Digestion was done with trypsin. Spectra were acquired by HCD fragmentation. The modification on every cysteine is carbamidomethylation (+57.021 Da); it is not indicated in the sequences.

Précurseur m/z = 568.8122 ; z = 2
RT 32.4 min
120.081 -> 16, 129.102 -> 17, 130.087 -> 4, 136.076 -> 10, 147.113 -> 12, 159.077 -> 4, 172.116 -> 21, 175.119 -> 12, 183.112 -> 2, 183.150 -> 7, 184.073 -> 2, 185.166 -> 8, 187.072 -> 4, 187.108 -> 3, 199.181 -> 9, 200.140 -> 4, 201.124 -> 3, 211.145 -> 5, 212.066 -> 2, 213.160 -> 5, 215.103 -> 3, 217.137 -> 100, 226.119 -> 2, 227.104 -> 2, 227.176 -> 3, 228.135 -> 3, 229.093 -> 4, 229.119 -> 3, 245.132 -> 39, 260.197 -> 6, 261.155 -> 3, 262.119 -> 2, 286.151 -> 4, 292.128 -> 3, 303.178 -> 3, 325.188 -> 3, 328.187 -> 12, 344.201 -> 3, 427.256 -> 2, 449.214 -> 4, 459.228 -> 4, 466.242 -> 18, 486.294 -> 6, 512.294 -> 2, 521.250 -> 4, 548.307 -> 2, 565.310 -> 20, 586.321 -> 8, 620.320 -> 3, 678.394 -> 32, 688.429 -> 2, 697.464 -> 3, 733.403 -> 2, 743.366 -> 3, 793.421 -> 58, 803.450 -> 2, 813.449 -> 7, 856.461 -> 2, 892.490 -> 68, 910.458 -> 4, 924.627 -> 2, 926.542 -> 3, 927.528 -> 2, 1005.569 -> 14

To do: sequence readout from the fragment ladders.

The precursor ion (m/z 568.8122, charge 2+) has a neutral mass of 1135.610 Da.

We read the y series from the C-terminus, starting from water plus a proton (19.018):
y1 175.119: +156.101 = R
y2 303.178: +128.059 = Q
y3 466.242: +163.064 = Y
y4 565.310: +99.068 = V
y5 678.394: +113.084 = L/I
y6 793.421: +115.027 = D
y7 892.490: +99.069 = V
y8 1005.569: +113.079 = L/I
From the last y ion to the whole peptide (MH+): 131.05 = M

b ladder from the N-terminus, baseline proton = 1.007:
b2 245.132: +244.125 = maybe F + P, or L/I + M; order not shown
b3 344.201: +99.069 = V
b4 459.228: +115.027 = D

Calculated mass 1135.606 Da; matched peptide MLVDLVYQR. Telling L from I takes more than these masses.

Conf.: very high
Marked peaks:
- y1, 175.119
- y2, 303.178
- y3, 466.242
- y4, 565.310
- y5, 678.394
- y6, 793.421
- y7, 892.490
- y8, 1005.569
- b2, 245.132
- b3, 344.201
- b4, 459.228
- y2-NH3, 286.151
- y3-NH3, 449.214
- a2, 217.137
- internal LV-CO, 185.166
- internal VD-CO, 187.108
- internal DL-CO, 201.124
- internal LV, 213.160
- internal VD, 215.103
- internal DL, 229.119
- internal YQ, 292.128
- internal LVD, 328.187
- internal VDLV, 427.256
- imm. Y, 136.076